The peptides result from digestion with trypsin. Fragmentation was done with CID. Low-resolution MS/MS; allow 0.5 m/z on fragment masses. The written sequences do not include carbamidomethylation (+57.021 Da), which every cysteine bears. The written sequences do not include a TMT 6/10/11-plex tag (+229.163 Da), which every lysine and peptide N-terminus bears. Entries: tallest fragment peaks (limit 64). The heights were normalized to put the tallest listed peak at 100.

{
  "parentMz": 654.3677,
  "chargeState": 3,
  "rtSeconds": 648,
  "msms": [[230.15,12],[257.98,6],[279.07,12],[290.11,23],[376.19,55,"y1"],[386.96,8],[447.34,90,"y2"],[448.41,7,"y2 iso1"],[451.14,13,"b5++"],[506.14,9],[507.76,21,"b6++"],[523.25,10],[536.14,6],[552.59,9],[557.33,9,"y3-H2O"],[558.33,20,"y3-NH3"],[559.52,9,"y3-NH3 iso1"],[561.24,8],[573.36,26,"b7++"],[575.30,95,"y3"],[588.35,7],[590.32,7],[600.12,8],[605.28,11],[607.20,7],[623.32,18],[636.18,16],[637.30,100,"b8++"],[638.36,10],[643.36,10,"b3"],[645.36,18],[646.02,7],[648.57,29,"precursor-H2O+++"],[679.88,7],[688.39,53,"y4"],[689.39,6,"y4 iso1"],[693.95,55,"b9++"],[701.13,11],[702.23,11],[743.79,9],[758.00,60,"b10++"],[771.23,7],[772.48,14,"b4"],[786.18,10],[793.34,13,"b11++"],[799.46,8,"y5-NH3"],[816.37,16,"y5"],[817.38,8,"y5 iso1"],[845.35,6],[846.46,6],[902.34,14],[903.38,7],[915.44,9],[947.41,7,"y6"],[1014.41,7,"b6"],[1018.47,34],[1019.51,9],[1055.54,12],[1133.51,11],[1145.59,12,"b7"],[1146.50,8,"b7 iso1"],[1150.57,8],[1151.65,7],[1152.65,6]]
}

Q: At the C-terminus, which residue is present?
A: Lysine, K.

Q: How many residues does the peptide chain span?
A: Its length is 12 residues.

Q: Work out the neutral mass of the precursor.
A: Applying (m/z − 1.00728) × 3 yields 1960.081 Da.

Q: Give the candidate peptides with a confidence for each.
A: RQEEELMQLQAK (prob. 99%)

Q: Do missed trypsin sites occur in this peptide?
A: The sequence shows 1: after R1.

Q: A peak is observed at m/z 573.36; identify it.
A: The signal at m/z 573.36 is annotated b7++: the first 7 residues (RQEEELM), charge 2+.